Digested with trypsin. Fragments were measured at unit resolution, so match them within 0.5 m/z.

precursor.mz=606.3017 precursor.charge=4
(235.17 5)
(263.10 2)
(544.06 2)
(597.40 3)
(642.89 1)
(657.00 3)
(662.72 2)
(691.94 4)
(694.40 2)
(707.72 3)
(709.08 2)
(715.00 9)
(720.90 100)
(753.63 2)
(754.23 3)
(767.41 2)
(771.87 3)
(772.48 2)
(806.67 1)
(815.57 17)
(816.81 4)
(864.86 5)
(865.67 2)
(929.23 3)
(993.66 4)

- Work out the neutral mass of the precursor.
  Computed: 2421.178 Da. Method: (m/z − 1.00728) × 4.

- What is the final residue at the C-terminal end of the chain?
  Lysine, K.

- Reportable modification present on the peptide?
  Yes, it carries a heavy SILAC label on R16 and a heavy SILAC label on K20.

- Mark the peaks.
  707.72	y11^2
771.87	y12^2 +E
815.57	y13^2 +S
929.23	y15^2 +QV
993.66	y16^2 +E
691.94	y17^3 +S
720.90	y18^3 +S
263.10	b2 +YV
694.40	b6
715.00	y18-H2O^3
235.17	a2

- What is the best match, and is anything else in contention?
  1. YVSSEQVSEEEINHER[+10.0083]EVLK[+8.0142]: very high, 99%

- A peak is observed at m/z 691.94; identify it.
  Peak at m/z 691.94, assigned y17^3: the last 17 residues (SEQVSEEEINHEREVLK), charge 3+.

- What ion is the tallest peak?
  The peak at m/z 720.90 is assigned to y18^3, which represents the last 18 residues (SSEQVSEEEINHEREVLK), charge 3+.

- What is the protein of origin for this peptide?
  Elongation factor Ts (tsf, A6QGF7), residues 192 to 211.